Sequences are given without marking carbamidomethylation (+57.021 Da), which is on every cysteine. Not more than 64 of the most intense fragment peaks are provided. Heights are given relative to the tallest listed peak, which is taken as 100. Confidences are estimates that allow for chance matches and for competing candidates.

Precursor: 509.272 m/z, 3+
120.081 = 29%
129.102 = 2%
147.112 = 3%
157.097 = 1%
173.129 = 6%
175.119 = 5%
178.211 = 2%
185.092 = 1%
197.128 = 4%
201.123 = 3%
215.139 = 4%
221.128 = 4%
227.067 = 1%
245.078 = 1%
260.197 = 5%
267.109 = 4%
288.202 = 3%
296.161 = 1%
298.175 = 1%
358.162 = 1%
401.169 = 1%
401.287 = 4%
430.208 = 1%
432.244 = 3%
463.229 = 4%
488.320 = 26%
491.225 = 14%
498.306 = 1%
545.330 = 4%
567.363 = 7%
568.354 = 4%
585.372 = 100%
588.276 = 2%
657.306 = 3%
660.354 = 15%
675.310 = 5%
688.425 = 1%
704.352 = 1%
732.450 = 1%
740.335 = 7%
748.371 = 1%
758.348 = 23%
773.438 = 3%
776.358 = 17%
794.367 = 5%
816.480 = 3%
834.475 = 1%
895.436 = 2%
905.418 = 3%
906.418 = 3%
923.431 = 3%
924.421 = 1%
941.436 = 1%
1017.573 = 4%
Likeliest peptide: ELEHPSTFPSILR 50% or EIEHPSTFPSLLR 50%
Measured neutral mass: 1524.794 Da
Peak identities (best match): {"175.119": "y1+", "288.202": "y2+", "401.287": "y3+", "488.320": "y4+", "585.372": "y5+", "1017.573": "y9+", "794.367": "b7+", "941.436": "b8+", "567.363": "y5-H2O+", "491.225": "b4-H2O+", "588.276": "b5-H2O+", "675.310": "b6-H2O+", "776.358": "b7-H2O+", "923.431": "b8-H2O+", "215.139": "a2+", "157.097": "internal-PS-CO", "173.129": "internal-SI-CO", "185.092": "internal-PS", "201.123": "internal-SI", "267.109": "internal-EH", "298.175": "internal-PSI", "120.081": "Imm-F"}

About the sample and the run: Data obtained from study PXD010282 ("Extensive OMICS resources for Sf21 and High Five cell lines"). The study's record names Spodoptera frugiperda and Trichoplusia ni. Sample details: strain: High Five; material: cells; extract: tryptic peptides, high pH reversed-phase prefractionated; method: MaxQuant Andromeda peak list, HCD FTMS. Peptides were generated by digestion with trypsin. Processing: isotope clusters collapsed and converted to charge 1; other peaks left as measured.